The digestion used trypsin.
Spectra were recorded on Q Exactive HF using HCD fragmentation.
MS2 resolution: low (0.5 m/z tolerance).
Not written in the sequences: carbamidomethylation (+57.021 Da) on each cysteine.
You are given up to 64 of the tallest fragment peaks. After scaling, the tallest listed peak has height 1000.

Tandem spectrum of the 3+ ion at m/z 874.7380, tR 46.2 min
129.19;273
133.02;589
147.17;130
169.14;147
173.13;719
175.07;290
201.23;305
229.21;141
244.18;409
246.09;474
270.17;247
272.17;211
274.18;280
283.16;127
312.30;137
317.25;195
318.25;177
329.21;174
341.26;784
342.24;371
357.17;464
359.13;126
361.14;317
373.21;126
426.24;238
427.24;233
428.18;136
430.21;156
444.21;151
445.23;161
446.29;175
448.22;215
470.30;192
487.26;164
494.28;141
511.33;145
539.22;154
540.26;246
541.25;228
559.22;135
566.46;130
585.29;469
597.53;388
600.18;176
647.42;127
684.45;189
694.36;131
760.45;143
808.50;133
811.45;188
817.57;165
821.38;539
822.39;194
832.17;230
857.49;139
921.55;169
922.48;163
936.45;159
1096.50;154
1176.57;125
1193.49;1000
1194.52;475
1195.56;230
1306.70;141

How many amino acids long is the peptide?
Its length is 22 residues.

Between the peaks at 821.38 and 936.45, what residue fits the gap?
That is a gap of 115.07, so it matches aspartate (D) (residue mass 115.03).

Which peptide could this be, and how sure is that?
SICLGDAKDPVCLPCDHVHCLR
Probability: 99%

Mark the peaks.
m/z 175.07: y1
m/z 448.22: y3
m/z 585.29: y4
m/z 684.45: y5
m/z 821.38: y6
m/z 936.45: y7
m/z 1096.50: y8
m/z 1193.49: y9
m/z 597.53: y9^2
m/z 1306.70: y10
m/z 832.17: y13^2
m/z 201.23: b2
m/z 361.14: b3
m/z 270.17: y2-H2O
m/z 430.21: y3-H2O
m/z 173.13: a2
m/z 822.39: y6 iso1
m/z 1194.52: y9 iso1

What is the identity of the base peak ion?
Peak m/z 1193.49 -> y9: the last 9 residues (PCDHVHCLR), charge 1+.

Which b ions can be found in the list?
b2 and b3.